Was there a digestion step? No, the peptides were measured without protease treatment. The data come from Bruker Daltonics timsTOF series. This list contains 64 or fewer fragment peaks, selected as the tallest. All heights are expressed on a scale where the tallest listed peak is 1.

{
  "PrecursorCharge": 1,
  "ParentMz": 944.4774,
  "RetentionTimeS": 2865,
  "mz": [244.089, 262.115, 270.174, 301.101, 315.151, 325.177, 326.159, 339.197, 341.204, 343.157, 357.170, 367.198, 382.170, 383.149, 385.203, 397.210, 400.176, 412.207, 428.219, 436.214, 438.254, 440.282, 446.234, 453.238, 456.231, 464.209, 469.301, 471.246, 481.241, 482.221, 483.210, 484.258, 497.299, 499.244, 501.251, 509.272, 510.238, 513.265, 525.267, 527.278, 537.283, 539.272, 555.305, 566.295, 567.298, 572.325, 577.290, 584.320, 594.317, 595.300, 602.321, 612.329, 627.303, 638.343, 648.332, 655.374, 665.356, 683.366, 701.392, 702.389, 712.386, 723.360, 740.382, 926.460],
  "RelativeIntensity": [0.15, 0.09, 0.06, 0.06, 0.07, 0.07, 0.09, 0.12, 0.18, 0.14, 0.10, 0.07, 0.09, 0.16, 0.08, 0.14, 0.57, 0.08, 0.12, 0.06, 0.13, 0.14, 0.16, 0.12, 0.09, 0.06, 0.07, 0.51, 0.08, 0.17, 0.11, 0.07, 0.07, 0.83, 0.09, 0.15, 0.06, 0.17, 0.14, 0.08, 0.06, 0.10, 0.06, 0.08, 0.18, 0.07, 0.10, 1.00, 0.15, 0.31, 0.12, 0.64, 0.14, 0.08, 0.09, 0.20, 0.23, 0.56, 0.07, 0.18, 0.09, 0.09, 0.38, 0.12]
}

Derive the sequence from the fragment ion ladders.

At charge 1+, a precursor m/z of 944.4774 gives a neutral mass of 943.470 Da.

Reading from the C-terminal end, the y series starts at water plus a proton (19.018):
y2 262.115: +243.097 = possibly D + Q, or E + N, or G + W (order not shown)
y4 446.234: +184.119 = possibly A + L/I (order not shown)
y? 602.321: +156.087 = possibly R, or G + V (order not shown)
y? 701.392: +99.071 = V
Remainder from the last y ion to MH+: 243.09 = possibly D + Q, or E + N, or G + W (order not shown)

b ladder, read from the N-terminal end, beginning with a proton (1.007):
b2 244.089: +243.082 = possibly D + Q, or E + N, or G + W (order not shown)
b3 343.157: +99.068 = V
b4 400.176: +57.019 = G
b5 499.244: +99.068 = V
b6 612.329: +113.085 = L/I
b7 683.366: +71.037 = A
b8 740.382: +57.016 = G
Last b -> MH+ - H2O (whole peptide): 186.08 = W

These steps get as far as [243.082]VGVLAGW, leaving the gaps open. L stands for leucine or isoleucine, which have the same mass.

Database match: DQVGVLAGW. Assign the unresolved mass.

The gap of 243.082 is DQ, calculated 243.086.
Whole peptide: calculated 943.476 Da, measured 943.470.

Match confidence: very strong
Fragment assignments:
244.09	b2
262.12	y2
270.17	internal GVL
343.16	b3
382.17	b4-H2O
383.15	b4-NH3
400.18	b4
428.22	y4-H2O
446.23	y4
471.25	a5
482.22	b5-NH3
499.24	b5
594.32	b6-H2O
595.30	b6-NH3
602.32	y6
612.33	b6
655.37	a7
665.36	b7-H2O
683.37	b7
701.39	y7
712.39	a8
723.36	b8-NH3
740.38	b8
926.46	precursor-H2O